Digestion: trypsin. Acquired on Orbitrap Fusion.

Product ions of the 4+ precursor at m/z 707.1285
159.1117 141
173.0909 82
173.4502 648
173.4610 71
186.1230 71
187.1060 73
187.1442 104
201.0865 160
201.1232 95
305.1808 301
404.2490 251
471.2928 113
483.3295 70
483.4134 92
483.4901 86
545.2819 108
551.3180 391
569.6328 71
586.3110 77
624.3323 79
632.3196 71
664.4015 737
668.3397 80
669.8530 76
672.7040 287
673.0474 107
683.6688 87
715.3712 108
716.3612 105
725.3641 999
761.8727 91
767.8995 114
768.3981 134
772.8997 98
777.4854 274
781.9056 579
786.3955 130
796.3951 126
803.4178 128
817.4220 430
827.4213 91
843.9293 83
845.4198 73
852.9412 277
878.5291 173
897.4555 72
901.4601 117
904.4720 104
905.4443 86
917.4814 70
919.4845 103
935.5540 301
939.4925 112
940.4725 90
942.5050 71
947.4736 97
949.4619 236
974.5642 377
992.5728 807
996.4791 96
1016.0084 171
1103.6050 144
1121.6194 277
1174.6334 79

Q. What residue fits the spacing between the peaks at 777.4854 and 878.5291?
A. The spacing of 101.0437 matches threonine (T), whose residue mass is 101.0477.

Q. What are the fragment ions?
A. 725.3641: b14^2, 992.5728: y10, 664.4015: y6, 781.9056: b15^2, 817.4220: b16^2, 551.3180: y5, 974.5642: y10-H2O, 305.1808: y3, 935.5540: y9, 852.9412: b17^2, 1121.6194: y11, 777.4854: y7, 404.2490: y4, 949.4619: b9, 878.5291: y8, 1016.0084: b21-H2O^2, 201.0865: int. EA, 1103.6050: y11-H2O, 159.1117: a2, 786.3955: b8, 471.2928: b5, 545.2819: b16^3, 716.3612: b14-H2O^2, 772.8997: b15-H2O^2, 683.6688: b21^3, 843.9293: b17-H2O^2, 173.0909: int. EA-CO, 624.3323: b12^2, 1174.6334: y12-H2O, 586.3110: b6, 187.1060: b2, 186.1230: int. GK, 942.5050: parent^3

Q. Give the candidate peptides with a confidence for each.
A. SVGKVDEAYKAVSDIAAEGGTILFVGTK
Posterior probability: 0.99
Alternative assignments: nothing close